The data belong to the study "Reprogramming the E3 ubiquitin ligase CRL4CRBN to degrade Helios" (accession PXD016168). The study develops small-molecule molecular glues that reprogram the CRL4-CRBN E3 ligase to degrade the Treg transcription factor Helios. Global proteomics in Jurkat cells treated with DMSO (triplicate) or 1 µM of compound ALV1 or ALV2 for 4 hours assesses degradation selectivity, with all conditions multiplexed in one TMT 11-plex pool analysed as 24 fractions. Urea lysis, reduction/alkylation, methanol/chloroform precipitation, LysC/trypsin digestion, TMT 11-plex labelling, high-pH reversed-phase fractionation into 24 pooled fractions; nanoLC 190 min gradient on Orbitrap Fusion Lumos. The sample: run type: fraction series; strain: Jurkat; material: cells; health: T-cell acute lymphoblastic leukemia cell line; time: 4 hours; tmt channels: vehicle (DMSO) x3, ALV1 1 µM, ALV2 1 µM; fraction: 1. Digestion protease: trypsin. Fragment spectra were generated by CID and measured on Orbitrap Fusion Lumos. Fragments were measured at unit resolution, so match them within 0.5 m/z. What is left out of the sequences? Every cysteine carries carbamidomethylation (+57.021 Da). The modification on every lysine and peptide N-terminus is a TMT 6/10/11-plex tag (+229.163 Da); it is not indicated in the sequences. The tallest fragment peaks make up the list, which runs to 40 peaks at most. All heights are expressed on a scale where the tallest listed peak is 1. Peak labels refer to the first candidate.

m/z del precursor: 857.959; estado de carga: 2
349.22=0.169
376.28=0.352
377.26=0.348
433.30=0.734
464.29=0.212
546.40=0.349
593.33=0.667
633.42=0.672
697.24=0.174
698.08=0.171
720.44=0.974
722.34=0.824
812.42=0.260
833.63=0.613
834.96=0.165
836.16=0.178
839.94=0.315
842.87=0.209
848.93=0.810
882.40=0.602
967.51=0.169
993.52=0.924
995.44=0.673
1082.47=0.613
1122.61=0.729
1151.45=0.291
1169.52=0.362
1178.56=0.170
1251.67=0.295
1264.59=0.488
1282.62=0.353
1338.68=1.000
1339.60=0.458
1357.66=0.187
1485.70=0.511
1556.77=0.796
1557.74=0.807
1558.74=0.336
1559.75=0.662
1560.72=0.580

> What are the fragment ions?
- y_1, 376.28
- y_2, 433.30
- y_3, 546.40
- y_4, 633.42
- y_5, 720.44
- y_6, 833.63
- y_7, 993.52
- y_8, 1122.61
- y_9, 1251.67
- y_10, 1338.68
- b_2, 464.29
- b_3, 593.33
- b_4, 722.34
- b_5, 882.40
- b_6, 995.44
- b_7, 1082.47
- b_8, 1169.52
- b_9, 1282.62
- b_8-H2O, 1151.45
- b_9-H2O, 1264.59
- a_1, 349.22
- a_6, 967.51
- precursor-H2O^2, 848.93

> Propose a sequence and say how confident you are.
FSEECLSSLGK
Probability: 99%
Next best: n/a

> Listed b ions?
b2, b3, b4, b5, b6, b7, b8 and b9.